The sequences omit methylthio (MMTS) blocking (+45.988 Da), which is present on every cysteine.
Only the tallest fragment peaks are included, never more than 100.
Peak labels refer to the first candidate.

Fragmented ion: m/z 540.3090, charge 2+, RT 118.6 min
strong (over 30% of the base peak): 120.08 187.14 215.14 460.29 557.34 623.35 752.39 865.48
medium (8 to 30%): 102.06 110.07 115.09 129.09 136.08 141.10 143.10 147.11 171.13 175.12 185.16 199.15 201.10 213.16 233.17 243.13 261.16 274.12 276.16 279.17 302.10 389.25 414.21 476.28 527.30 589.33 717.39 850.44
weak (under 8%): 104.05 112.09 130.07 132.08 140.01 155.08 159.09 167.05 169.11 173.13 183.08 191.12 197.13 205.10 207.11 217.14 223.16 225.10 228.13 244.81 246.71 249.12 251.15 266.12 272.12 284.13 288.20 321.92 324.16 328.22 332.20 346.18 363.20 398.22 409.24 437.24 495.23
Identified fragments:
- y1+, 175.12
- y3+, 363.20
- y4+, 476.28
- y5+, 623.35
- y6+, 752.39
- y7+, 865.48
- b2+, 215.14
- b3+, 328.22
- y3-NH3+, 346.18
- b2-H2O+, 197.13
- immonium E, 102.06
- immonium R-NH3, 112.09
- immonium F, 120.08
Leading candidate: TLIEFITSR
Assignment confidence: confident, 99%
Modified residues: none; Elemental formula: C49H82N12O15; Explained intensity: 36%; From protein: FRY like transcription coactivator (FRYL, A0A8V0Z3Q1); Order not shown by the fragments: T1-L2, T7-S8

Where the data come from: Species of origin: Gallus gallus. Conditions of this sample: strain: specific-pathogen-free White Leghorn; material: spleen; time: 4 days post-infection. Cleaved with trypsin. The measurements were made on Q Exactive.